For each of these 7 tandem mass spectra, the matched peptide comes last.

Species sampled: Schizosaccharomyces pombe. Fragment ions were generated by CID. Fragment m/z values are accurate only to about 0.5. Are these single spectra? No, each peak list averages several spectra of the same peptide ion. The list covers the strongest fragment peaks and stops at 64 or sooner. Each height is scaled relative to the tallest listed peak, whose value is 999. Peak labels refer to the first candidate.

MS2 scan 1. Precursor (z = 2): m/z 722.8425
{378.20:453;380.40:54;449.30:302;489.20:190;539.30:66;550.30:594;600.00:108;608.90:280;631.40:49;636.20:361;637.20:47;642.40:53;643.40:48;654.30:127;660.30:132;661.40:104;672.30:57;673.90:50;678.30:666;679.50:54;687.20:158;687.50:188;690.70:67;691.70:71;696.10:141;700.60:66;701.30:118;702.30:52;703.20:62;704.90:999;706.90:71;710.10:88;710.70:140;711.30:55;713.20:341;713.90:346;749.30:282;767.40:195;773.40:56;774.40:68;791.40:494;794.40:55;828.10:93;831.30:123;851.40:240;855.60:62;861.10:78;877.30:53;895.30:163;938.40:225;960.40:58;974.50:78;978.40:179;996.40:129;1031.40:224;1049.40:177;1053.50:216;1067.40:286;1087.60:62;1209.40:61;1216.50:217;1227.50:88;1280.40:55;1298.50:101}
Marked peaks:
y(3)	378.20
y(4)	449.30
b(4)-18	489.20
y(5)	550.30
y(10)^2	608.90
b(5)-18	636.20
b(5)	654.30
y(6)-18	660.30
y(6)	678.30
precursor-18^2	713.90
b(6)-18	749.30
b(6)	767.40
y(7)-18	773.40
y(7)-17	774.40
y(7)	791.40
b(7)	895.30
y(8)	938.40
b(8)-18	978.40
b(8)	996.40
b(9)-18	1049.40
y(9)	1053.50
b(9)	1067.40
y(10)	1216.50
b(10)	1227.50
b(11)	1298.50
Possible sequences:
  EVYDFLQTAC[Carbamidomethyl]AK	near certain
Modified residues: carbamidomethylation on C10
Source protein: Aconitate hydratase, mitochondrial (SPAC24C9.06c, O13966)
Residues: 156-167

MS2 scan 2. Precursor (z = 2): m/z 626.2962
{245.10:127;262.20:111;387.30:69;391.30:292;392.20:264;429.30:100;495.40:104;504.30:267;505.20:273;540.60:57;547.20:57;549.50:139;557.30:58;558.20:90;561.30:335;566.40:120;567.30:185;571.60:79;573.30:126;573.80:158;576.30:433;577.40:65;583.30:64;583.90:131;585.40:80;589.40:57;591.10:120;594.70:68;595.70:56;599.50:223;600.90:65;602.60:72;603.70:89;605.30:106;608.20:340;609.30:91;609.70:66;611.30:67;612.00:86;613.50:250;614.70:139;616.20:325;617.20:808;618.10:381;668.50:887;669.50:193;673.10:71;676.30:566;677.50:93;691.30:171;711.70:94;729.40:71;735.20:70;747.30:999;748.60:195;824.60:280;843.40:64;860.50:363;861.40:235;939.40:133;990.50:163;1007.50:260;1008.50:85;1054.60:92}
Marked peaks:
b(2)	245.10
y(2)	262.20
y(3)	391.30
b(3)	392.20
y(4)	504.30
b(4)	505.20
b(5)-18	558.20
y(5)	561.30
b(5)	576.30
b(5) M+1	577.40
precursor-18^2	617.20
y(6)	676.30
b(6)	691.30
y(7)-18	729.40
y(7)	747.30
y(8)	860.50
b(9)	990.50
y(9)	1007.50
y(9) M+1	1008.50
Possible sequences:
  DEFLADGLESR	near certain
Modified residues: none
Source protein: Uncharacterized protein C211.03 (SPBC211.03c, Q9P7R8)
Residues: 55-65

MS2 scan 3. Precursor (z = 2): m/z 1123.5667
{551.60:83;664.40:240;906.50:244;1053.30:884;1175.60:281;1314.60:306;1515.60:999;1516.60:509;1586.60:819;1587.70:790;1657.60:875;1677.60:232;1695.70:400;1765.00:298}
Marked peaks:
y(6)	664.40
y(8)	906.50
y(9)	1053.30
b(12)-18	1175.60
y(13)	1515.60
y(13) M+1	1516.60
y(14)	1586.60
y(14) M+1	1587.70
y(15)	1657.60
b(16)-18	1677.60
b(16)	1695.70
Possible sequences:
  AESTSLAASDFIFEILSSMVK	very likely
Modified residues: none
Source protein: Putative agmatinase 2 (SPBC8E4.03, O42887)
Residues: 385-405

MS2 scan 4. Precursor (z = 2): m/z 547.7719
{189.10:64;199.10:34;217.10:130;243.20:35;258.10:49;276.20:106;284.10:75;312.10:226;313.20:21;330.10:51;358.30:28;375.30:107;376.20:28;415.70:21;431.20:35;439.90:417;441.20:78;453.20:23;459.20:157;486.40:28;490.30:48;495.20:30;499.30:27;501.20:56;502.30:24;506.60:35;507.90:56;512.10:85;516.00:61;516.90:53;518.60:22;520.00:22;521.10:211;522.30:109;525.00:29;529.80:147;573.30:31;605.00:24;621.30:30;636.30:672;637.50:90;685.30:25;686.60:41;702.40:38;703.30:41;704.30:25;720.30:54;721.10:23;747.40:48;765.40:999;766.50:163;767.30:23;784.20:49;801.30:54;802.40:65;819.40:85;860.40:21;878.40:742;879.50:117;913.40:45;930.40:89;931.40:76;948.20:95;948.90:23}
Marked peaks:
a(2)	189.10
b(2)-18	199.10
b(2)	217.10
y(2)	276.20
b(3)-18	312.10
b(3)	330.10
y(3)-17	358.30
y(3)	375.30
y(3) M+1	376.20
y(7)^2	439.90
b(4)-18	441.20
b(4)	459.20
y(8)^2	490.30
y(4)	522.30
b(5)	573.30
y(5)	636.30
b(6)-18	702.40
b(6)-17	703.30
b(6)	720.30
y(6)-18	747.40
y(6)	765.40
y(6) M+1	766.50
b(7)-18	801.30
b(7)-17	802.40
b(7)	819.40
y(7)-18	860.40
y(7)	878.40
y(7) M+1	879.50
b(8)-18	930.40
Possible sequences:
  DTLENFVEK	near certain
Modified residues: none
Source protein: Putative protein disulfide-isomerase C1F5.02 (SPAC1F5.02, Q10057)
Residues: 137-145

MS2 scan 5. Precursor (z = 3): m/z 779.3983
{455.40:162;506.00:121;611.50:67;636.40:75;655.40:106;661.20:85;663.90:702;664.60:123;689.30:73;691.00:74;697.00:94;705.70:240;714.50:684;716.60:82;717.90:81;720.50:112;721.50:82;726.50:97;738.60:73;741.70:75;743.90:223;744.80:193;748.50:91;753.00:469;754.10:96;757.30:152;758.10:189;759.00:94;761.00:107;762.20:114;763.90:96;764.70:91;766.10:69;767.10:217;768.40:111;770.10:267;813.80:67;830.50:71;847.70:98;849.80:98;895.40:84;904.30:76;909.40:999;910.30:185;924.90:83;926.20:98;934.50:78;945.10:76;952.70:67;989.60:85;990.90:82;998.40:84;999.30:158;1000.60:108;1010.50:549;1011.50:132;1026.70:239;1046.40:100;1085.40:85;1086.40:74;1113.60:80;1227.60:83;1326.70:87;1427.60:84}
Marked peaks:
y(9)^2	455.40
y(10)^2	506.00
b(13)^2	663.90
b(14)^2	714.50
b(8)	830.50
y(9)	909.40
y(9) M+1	910.30
y(18)^2	934.50
y(20)^2	998.40
b(10)	1000.60
y(10)	1010.50
y(10) M+1	1011.50
b(11)	1113.60
b(12)	1227.60
b(13)	1326.70
Possible sequences:
  IINGALTM[Oxidation]GILNVTPDSFSDGGK	very likely
Modified residues: oxidation on M8
Source protein: Folic acid synthesis protein fol1 (fol1, Q4LB35)
Residues: 461-483

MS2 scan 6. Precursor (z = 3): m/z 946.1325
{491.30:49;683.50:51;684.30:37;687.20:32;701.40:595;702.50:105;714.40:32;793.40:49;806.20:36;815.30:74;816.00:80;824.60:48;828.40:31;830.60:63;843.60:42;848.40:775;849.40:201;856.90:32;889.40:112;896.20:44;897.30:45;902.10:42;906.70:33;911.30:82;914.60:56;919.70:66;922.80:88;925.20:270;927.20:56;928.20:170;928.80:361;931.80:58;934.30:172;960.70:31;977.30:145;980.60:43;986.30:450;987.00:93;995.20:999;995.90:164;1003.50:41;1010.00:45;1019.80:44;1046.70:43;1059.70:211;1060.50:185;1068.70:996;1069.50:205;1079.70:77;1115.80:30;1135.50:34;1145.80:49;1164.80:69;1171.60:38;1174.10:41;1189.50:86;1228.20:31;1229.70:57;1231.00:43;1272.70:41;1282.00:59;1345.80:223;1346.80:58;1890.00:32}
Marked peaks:
y(4)	491.30
y(6)	701.40
y(6) M+1	702.50
y(7)	848.40
y(7) M+1	849.40
b(8)-18 or b(17)-18^2	986.30
b(17)^2	995.20
b(18)-18^2	1059.70
b(18)^2	1068.70
y(10)-18	1171.60
y(10)	1189.50
b(23)^2	1345.80
b(16)	1890.00
Possible sequences:
  HLDFDYVNGEWATVELVFPINTEK	very likely
Modified residues: none
Source protein: DNA-directed RNA polymerase I subunit rpa1 (rpa1, P15398)
Residues: 1479-1502

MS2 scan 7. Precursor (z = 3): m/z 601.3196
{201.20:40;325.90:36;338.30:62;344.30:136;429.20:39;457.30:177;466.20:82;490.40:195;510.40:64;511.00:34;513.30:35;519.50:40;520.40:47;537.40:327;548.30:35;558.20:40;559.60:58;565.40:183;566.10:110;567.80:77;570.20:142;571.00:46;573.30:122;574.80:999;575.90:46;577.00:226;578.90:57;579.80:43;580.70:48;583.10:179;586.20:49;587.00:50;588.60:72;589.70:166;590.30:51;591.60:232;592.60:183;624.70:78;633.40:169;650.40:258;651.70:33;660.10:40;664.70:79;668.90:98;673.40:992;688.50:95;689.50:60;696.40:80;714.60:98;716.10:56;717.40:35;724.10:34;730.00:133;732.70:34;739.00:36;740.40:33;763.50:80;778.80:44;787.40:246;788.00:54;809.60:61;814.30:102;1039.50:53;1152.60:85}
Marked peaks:
a(2)	201.20
y(2)	338.30
b(3)	344.30
b(4)	457.30
y(3)	466.20
y(8)^2	510.40
y(4)	537.40
y(9)^2	574.80
b(10)^2	577.00
b(11)^2 or y(5)-17	633.40
y(5)	650.40
b(12)^2	668.90
y(11)^2	673.40
y(12)^2	730.00
y(6)	763.50
y(13)^2	787.40
b(14)^2	814.30
b(9)	1039.50
b(10)	1152.60
Possible sequences:
  DLDLPTQQQLLAQYR	near certain
Modified residues: none
Source protein: Protein sey1 (sey1, Q9UTE0)
Residues: 276-290